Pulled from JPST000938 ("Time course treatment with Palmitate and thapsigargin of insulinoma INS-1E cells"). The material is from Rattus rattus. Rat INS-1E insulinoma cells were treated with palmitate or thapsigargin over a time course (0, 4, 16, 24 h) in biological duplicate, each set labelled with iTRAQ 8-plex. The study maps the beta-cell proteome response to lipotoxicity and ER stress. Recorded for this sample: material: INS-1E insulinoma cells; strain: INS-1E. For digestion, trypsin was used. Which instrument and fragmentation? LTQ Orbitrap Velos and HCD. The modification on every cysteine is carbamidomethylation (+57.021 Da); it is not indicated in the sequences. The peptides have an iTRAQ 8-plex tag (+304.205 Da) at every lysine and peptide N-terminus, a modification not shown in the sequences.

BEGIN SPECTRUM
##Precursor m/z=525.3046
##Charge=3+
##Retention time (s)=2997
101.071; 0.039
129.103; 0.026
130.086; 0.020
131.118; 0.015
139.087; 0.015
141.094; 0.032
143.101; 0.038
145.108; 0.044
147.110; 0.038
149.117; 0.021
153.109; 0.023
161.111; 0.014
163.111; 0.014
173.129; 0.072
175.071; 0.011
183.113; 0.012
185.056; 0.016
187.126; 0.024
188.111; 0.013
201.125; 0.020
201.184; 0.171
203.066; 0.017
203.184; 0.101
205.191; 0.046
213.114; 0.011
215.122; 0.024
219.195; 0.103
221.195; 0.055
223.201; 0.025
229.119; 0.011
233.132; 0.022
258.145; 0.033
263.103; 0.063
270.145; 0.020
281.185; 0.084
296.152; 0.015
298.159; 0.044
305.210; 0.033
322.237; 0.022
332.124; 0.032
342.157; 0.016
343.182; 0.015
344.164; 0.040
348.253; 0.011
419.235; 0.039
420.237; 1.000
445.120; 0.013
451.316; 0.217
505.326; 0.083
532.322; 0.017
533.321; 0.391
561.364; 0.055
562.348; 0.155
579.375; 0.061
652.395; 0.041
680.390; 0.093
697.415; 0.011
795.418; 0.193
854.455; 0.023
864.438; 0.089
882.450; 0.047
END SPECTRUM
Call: DIFDSLQK [very strong, 99%]
Formula: C57[13C]14H116N16[15N]2O21; Calculated monoisotopic mass: 1572.8973 Da; Measured neutral mass: 1572.892 Da
Matched peaks: 101.071 imm(Q), 173.129 internal-SL-CO, 175.071 internal-DS-CO, 183.113 internal-SL-H2O, 185.056 internal-DS-H2O, 201.125 internal-SL, 203.066 internal-DS, 263.103 internal-FD, 305.210 whole tag, 420.237 b1, 451.316 y1, 505.326 a2, 533.321 b2, 561.364 y2-H2O, 562.348 y2-NH3, 579.375 y2, 652.395 a3, 680.390 b3, 795.418 b4, 854.455 a5, 864.438 b5-H2O, 882.450 b5